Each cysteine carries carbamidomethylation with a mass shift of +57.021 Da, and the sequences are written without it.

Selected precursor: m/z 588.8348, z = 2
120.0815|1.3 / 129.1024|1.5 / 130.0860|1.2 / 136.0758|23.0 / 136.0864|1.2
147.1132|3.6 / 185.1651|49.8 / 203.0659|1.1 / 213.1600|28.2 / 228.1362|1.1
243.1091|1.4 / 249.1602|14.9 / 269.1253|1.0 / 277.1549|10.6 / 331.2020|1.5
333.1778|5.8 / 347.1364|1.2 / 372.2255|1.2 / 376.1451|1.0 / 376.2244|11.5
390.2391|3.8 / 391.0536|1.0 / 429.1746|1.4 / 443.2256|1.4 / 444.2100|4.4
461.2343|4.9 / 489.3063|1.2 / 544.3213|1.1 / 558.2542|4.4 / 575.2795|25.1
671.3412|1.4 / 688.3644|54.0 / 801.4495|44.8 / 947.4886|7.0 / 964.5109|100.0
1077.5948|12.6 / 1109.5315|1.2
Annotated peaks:
147.1132: y1 +K
333.1778: y3 +GE
461.2343: y4 +Q
575.2795: y5 +N
688.3644: y6 +L
801.4495: y7 +L
964.5109: y8 +Y
1077.5948: y9 +L
213.1600: b2 +VL
376.2244: b3 +Y
489.3063: b4 +L
129.1024: y1-H2O
130.0860: y1-NH3
443.2256: y4-H2O
444.2100: y4-NH3
558.2542: y5-NH3
671.3412: y6-NH3
947.4886: y8-NH3
185.1651: a2
228.1362: internal LN
243.1091: internal NQ
249.1602: internal LY-CO
277.1549: internal LY
390.2391: internal LYL
429.1746: internal NQGE
136.0758: immonium Y
Plausible peptides:
1. VLYLLNQGEK | 99%
Modified residues: none | Formula: C54H89N13O16 | Theoretical neutral mass: 1175.6550 Da | Precursor error: +0.0 ppm | Matched intensity: 97% | Backbone bonds with an ion: 8 of 9 | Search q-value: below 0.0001 | Organism: Trichoplusia ni | Stretches of unproven order: G8-E9

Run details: Species in the dataset: Spodoptera frugiperda and Trichoplusia ni. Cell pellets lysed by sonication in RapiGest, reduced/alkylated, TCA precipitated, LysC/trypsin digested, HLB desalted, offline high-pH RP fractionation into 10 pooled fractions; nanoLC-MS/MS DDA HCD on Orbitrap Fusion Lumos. Experimental condition: strain: High Five; material: cells; extract: tryptic peptides, high pH reversed-phase prefractionated; method: MaxQuant Andromeda peak list, HCD FTMS. The digest was prepared with trypsin. The peak lists were processed by MaxQuant, which moves fragments of known charge to their 1+ m/z.